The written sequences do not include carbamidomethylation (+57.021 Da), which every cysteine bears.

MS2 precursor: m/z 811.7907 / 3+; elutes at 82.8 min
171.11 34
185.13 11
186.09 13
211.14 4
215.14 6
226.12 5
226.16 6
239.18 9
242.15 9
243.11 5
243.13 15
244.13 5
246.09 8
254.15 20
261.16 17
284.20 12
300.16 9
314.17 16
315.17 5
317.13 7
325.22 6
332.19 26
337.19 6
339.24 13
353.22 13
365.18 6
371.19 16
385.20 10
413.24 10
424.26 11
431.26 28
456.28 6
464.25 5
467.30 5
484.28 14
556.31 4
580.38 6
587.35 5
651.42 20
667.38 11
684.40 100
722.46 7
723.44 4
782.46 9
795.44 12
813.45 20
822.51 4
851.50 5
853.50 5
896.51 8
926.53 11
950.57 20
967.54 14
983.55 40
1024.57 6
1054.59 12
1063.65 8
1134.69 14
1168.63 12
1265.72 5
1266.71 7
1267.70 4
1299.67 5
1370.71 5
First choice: VAIEAPLKQIAMNAGLEPGVVANK
Confidence in the match: 99%
Other contenders: none
Modifications: none
Molecular formula: C108H185N29O32S
Calculated monoisotopic mass: 2432.3461 Da
Error: +1.7 ppm
Share of listed intensity explained: 83%
Backbone bonds with an ion: 18 of 23
Observed mass: 2432.350 Da
Order not shown by the fragments: V1-A2, P6-K8, G19-V20, N23-K24
Fragment matches:
- 684.40: y7
- 983.55: y10
- 171.11: b2
- 431.26: y4
- 332.19: y3
- 813.45: y8
- 254.15: int PGV
- 651.42: int PLKQIA
- 950.57: b9
- 261.16: y2
- 314.17: int AIE
- 371.19: int AGLE
- 243.13: int IE
- 1134.69: b11
- 484.28: b5
- 353.22: int PGVV
- 186.09: int NA
- 339.24: int PLK
- 795.44: y8-H2O
- 1168.63: y12
- 284.20: b3
- 1054.59: y11
- 424.26: int PGVVA
- 667.38: y7-NH3
- 185.13: int AI
- 926.53: y9
- 413.24: b4
- 300.16: int GLE
- 242.15: int QI
- 246.09: int MN
- 1063.65: b10
- 317.13: int AMN
- 580.38: int PLKQI
- 215.14: int IE-CO
- 456.28: a5
- 467.30: int PLKQ
- 1370.71: y14
- 1299.67: y13
- 587.35: y6
- 243.11: int NAG
- 1265.72: b12
- 244.13: y2-NH3
- 211.14: int PL
- 822.51: b8

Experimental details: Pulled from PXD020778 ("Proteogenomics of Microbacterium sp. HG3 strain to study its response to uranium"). Derived from Microbacterium sp. Experimental condition: strain: HG3. The protein sample was treated with trypsin for digestion. Mass spectrometer used: Q Exactive HF.